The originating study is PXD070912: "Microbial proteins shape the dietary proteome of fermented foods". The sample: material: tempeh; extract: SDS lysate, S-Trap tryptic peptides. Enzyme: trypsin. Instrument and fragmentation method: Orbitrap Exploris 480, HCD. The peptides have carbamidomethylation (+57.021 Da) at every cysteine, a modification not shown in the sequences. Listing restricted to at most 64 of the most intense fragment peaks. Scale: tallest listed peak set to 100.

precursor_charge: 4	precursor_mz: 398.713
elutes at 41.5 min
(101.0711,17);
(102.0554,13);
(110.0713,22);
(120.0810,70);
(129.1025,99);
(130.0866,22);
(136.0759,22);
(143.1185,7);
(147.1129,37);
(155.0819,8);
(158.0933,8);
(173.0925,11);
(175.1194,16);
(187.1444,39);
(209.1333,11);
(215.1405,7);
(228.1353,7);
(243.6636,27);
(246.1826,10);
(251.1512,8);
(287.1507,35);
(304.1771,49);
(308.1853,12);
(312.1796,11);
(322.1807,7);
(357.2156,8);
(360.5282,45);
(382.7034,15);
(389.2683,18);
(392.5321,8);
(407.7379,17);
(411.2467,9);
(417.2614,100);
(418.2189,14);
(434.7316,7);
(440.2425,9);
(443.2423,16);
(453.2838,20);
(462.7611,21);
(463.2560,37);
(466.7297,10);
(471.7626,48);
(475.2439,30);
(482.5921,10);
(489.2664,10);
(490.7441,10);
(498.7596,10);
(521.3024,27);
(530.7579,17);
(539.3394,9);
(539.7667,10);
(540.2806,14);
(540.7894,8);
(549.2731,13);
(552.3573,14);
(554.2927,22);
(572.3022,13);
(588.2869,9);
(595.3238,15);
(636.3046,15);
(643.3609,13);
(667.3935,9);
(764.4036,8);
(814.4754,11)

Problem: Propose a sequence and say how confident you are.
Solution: {"FRLPENAKM[+15.9949]DQVK": "99%"}

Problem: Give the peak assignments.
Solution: b3 at 417.26 | y1-H2O at 129.10 | F immonium at 120.08 | b2 at 304.18 | y1 at 147.11 | b2-NH3 at 287.15 | y8^2 at 475.24 | y1-NH3 at 130.09 | a3 at 389.27 | y9-H2O^2 at 530.76 | Q immonium at 101.07 | y8-CH4SO^2 at 443.24 | y6^2 at 382.70 | y5 at 636.30 | y7^2 at 418.22 | PENAK internal at 540.28 | b5 at 643.36 | y5-CH4SO at 572.30 | E immonium at 102.06 | b3^2 at 209.13 | y2 at 246.18 | y8-NH3^2 at 466.73 | y4 at 489.27 | y9^2 at 539.77 | y10^2 at 588.29 | y10^3 at 392.53 | y6 at 764.40 | y3-NH3 at 357.22 | QV internal at 228.14 | b5^2 at 322.18

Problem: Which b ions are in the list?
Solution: b2, b3 and b5.

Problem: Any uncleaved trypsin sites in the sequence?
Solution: Cleavage did not occur after R2 and K8; the total is 2.

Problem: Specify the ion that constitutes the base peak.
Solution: Ion: b3. m/z: 417.2614. Corresponds to the first 3 residues (FRL), charge 1+.

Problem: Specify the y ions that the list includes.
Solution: y1, y2, y4, y5, y6, y7, y8, y9 and y10.